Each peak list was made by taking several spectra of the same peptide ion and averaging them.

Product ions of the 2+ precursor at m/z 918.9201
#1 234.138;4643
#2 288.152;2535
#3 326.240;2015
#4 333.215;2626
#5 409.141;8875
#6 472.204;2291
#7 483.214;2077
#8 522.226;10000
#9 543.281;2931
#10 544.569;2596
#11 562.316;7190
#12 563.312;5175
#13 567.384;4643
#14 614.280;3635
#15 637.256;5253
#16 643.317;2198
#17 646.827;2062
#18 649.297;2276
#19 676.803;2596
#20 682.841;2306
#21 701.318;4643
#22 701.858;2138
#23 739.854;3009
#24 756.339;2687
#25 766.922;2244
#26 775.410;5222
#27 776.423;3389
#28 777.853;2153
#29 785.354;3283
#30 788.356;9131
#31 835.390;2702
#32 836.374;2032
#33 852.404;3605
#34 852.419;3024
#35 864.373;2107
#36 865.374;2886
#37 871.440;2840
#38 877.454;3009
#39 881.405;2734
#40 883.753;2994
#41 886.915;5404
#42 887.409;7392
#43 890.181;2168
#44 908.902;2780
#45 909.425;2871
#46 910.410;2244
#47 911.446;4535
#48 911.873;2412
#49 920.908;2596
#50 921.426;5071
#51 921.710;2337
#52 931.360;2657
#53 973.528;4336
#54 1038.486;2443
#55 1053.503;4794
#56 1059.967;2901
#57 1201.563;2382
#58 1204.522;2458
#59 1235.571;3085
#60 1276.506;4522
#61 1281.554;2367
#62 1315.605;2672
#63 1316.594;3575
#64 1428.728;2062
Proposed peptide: NFM(ox)IDFM(ox)MGGVSAAVSK
Probability correct: 65%
Other possibilities: NFM(ox)IDFMM(ox)GGVSAAVSK (confidence 30%)
Fragment annotation, taking the likeliest candidate:
| m/z | ion |
|---|---|
| 234.138 | y2 |
| 333.215 | y3 |
| 409.141 | b3 |
| 522.226 | b4 |
| 562.316 | y6 |
| 563.312 | y6 isotope |
| 637.256 | b5 |
| 649.297 | y13-H2O++ |
| 775.410 | y9 |
| 776.423 | y9 isotope |
| 788.356 | y15++ |
| 886.915 | parent-CH4SO++ |
| 887.409 | parent-CH4SO++ isotope |
| 910.410 | parent-NH3++ |
| 931.360 | b7 |
| 1053.503 | y11 |
| 1315.605 | y13 |
| 1316.594 | y13 isotope |
| 1428.728 | y14 |

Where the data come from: The sample was prepared from Zea mays. Fragmentation method: CID.